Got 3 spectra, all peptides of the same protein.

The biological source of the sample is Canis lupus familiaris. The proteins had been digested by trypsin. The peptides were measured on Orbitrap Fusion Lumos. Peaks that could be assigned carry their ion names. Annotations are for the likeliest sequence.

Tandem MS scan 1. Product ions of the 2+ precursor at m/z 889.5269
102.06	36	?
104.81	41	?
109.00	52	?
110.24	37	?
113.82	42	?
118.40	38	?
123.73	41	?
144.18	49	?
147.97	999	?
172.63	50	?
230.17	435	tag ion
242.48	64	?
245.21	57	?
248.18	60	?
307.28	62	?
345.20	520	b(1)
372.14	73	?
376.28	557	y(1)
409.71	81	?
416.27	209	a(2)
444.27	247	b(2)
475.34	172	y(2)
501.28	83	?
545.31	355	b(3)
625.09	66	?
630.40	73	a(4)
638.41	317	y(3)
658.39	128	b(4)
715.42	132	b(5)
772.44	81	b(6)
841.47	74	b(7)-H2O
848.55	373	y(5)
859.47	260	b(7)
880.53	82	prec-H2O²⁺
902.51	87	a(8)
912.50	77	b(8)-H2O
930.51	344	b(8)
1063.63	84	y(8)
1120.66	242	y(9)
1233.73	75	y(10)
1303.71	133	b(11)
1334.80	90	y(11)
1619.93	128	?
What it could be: {"[TMT6plex]-DVTIGGSAPIYVK[TMT6plex]": "high, 99%"}

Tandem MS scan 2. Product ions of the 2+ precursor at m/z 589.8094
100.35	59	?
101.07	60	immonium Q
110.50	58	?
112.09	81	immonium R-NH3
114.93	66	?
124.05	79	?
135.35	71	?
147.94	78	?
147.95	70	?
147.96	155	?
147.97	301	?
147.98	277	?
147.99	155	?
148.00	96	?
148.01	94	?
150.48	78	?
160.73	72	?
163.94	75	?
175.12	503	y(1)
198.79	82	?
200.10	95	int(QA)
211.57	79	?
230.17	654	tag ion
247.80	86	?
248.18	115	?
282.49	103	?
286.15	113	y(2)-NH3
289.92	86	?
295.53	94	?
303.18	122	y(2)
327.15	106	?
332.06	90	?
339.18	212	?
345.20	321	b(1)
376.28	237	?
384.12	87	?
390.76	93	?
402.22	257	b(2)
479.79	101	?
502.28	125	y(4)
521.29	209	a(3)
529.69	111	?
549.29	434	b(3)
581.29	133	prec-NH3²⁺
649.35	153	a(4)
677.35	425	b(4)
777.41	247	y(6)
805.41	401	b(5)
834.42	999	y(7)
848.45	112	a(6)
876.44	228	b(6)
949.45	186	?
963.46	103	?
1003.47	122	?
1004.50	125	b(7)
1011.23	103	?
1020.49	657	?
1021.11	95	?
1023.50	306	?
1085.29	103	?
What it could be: {"[TMT6plex]-DGFQQAQR": "high, 99%"}

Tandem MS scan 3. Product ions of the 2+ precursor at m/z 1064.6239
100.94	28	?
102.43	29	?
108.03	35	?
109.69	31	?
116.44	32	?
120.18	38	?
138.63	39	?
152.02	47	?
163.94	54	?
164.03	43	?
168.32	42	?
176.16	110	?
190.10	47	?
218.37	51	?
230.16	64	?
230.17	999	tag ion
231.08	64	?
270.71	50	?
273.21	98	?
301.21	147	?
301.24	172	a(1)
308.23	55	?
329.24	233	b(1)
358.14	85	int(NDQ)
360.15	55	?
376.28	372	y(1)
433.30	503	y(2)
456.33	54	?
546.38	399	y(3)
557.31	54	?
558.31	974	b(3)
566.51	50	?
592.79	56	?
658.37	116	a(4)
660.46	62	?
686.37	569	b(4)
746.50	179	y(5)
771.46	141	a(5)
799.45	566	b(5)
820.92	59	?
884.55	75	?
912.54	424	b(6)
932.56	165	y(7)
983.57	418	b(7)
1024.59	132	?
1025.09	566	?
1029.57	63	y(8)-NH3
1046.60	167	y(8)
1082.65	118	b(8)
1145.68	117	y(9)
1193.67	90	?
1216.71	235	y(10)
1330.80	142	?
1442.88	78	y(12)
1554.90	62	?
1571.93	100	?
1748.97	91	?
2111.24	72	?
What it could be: {"[TMT6plex]-VNDQLIAVNGESLLGK[TMT6plex]": "high, 99%"}

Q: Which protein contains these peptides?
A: Partitioning defective 3 homolog (PARD3, A0A8C0Q0U3).

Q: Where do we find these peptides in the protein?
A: DVTIGGSAPIYVK (479-491), VNDQLIAVNGESLLGK (638-653), DGFQQAQR (1218-1225).

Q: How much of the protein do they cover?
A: Covered: 37 of 1364 residues = 3%.